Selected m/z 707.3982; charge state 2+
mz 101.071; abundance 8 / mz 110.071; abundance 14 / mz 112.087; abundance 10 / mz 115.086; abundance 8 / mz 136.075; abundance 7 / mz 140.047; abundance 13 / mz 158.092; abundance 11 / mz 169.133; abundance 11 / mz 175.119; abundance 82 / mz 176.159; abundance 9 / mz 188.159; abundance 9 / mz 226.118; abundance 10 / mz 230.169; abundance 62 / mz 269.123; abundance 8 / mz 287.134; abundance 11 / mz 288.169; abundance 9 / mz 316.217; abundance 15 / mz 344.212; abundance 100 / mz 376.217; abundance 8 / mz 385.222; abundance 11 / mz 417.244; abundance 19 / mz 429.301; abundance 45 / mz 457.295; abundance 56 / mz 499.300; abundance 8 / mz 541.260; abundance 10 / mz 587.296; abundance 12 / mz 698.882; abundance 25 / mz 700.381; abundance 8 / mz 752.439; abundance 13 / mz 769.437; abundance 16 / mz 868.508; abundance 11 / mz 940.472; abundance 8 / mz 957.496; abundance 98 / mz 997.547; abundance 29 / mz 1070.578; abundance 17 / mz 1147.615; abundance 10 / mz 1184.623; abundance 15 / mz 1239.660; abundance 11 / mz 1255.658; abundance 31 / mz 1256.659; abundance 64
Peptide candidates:
- [+229.1629]-NIPNTVEIER [99%]
Error: -0.6 ppm; Intensity explained: 68%; Backbone bonds with an ion: 6 of 9; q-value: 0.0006; From protein: MACPF domain-containing protein (NEMVEDRAFT_v1g196263, A7RF41); Protein positions: 455-464; Neutral mass: 1412.782 Da
What each peak is: b1 344.212 | y8 957.496 | y1 175.119 | intact tag 230.169 | b2 457.295 | a2 429.301 | b7 997.547 | precursor-NH3++ 698.882 | y3 417.244 | y9 1070.578 | b5 769.437 | a1 316.217 | y2-NH3 287.134 | y1-NH3 158.092 | b6 868.508 | immonium R-NH3 112.087 | internal-PNTVE 541.260 | y8-NH3 940.472

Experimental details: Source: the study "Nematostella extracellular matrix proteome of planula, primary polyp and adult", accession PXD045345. Species sampled: Nematostella vectensis. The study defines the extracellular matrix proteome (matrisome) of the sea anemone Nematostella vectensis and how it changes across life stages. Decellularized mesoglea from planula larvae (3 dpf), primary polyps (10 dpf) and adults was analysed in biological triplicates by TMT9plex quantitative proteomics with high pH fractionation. Recorded for this sample: material: decellularized mesoglea (extracellular matrix). Protein digestion was performed with trypsin. Tandem mass spectra were obtained on Q Exactive.